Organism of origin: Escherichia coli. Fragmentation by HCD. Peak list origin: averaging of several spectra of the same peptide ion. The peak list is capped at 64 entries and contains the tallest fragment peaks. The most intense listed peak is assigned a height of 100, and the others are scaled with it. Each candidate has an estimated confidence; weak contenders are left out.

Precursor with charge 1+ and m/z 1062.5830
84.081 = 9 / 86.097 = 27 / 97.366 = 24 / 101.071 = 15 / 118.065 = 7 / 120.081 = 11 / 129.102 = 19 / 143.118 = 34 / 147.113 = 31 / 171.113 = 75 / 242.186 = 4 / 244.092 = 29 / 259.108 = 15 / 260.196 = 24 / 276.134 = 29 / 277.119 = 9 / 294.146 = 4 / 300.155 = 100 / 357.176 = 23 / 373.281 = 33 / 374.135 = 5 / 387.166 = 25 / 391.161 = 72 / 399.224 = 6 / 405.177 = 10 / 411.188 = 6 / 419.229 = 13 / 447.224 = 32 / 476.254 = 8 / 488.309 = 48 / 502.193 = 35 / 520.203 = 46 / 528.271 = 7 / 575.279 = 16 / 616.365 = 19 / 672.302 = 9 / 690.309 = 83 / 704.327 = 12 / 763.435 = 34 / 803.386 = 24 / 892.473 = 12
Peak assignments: 147.113: y1, 260.196: y2, 373.281: y3, 488.309: y4, 616.365: y5, 763.435: y6, 892.473: y7, 171.113: b2, 300.155: b3, 447.224: b4, 575.279: b5, 690.309: b6, 803.386: b7, 129.102: y1-H2O, 242.186: y2-H2O, 672.302: b6-H2O, 143.118: a2, 419.229: a4, 244.092: internal-QD, 259.108: internal-EF-H2O, 276.134: internal-FQ, 277.119: internal-EF, 357.176: internal-QDI, 387.166: internal-EFQ-H2O, 391.161: internal-FQD, 405.177: internal-EFQ, 520.203: internal-EFQD, 84.081: imm. K-NH3, 86.097: imm. L/I, 101.071: imm. Q, 120.081: imm. F
Peptide call: AVEFQDILK (prob. 99%)
Calculated mass: 1061.5757 Da
Intensity explained: 89%
Backbone bonds with an ion: 7 of 8
Protein's organism: Escherichia coli
Residues whose order the peaks leave open: A1-V2